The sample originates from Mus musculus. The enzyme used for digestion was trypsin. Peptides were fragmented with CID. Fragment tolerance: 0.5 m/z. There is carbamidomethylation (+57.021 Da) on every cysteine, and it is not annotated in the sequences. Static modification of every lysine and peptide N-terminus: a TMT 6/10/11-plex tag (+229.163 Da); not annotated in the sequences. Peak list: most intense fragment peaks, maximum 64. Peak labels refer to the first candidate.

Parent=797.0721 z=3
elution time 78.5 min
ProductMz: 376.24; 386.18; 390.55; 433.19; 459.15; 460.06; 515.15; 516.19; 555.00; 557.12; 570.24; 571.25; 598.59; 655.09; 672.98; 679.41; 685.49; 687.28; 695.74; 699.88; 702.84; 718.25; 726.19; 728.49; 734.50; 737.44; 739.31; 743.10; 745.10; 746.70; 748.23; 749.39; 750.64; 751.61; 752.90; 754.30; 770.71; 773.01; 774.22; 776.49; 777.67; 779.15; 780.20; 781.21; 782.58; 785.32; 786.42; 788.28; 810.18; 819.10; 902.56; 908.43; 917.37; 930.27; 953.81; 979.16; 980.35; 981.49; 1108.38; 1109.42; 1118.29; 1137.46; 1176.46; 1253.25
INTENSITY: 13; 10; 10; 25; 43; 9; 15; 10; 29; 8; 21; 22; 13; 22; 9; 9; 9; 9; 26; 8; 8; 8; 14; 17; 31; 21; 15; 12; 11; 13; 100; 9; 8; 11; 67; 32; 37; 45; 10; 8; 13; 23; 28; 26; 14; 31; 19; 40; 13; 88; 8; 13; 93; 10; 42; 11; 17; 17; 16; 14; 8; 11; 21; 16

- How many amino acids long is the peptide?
  19 residues.

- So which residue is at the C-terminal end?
  Lysine, i.e. K.

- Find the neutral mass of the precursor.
  Mass (neutral) 2388.194 Da, computed as (m/z − 1.00728) × 3.

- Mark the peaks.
  y1 (376.24); y2 (433.19); y3 (570.24); y5 (780.20); y9 (1108.38); y9^2+ (555.00); y10^2+ (598.59); y12^2+ (685.49); y14^2+ (770.71); y15^2+ (819.10); y17^2+ (917.37); b2 (557.12); b17^2+ (979.16); b2-98 (459.15); b4-98 (655.09); b13-18^2+ or b4 (752.90); b2-98 isotope (460.06); y9 isotope (1109.42)

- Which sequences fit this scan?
  CS[Phospho]PVPGLSSSPSGSPLHGK
Estimated probability: 0.98

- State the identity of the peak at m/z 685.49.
  The ion y12^2+ gives the peak at m/z 685.49; it corresponds to the last 12 residues (SSSPSGSPLHGK), charge 2+.

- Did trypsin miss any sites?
  None.

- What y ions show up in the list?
  y1, y2, y3, y5, y9, y10, y12, y14, y15 and y17.

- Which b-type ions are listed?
  b2 and b17.